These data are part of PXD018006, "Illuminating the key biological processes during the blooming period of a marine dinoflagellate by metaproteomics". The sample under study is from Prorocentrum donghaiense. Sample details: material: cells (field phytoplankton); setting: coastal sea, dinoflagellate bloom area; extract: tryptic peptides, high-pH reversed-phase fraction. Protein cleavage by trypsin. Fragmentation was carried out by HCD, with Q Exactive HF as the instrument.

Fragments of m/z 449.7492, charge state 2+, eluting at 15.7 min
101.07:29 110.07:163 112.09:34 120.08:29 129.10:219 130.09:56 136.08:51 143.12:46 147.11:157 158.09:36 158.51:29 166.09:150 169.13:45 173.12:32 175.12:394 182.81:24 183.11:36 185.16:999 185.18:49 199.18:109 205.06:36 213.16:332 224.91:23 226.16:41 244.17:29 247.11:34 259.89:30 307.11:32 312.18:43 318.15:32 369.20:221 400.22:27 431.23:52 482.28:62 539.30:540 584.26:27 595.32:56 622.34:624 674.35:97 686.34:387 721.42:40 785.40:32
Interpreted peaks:
| m/z | ion |
|---|---|
| 175.12 | y1 |
| 312.18 | y2 |
| 369.20 | y3 |
| 482.28 | y4 |
| 539.30 | y5 |
| 686.34 | y6 |
| 213.16 | b2 |
| 158.09 | y1-NH3 |
| 622.34 | y6-CH4SO |
| 185.16 | a2 |
| 205.06 | M[+15.9949]G internal |
| 247.11 | VM[+15.9949] internal |
| 318.15 | M[+15.9949]GI internal |
| 110.07 | imm(H) |
| 112.09 | imm(R-NH3) |
Best hit: LVM[+15.9949]GIGHR (99%)
Modifications: oxidation on M3; Error: -1.8 ppm; Share of listed intensity explained: 72%; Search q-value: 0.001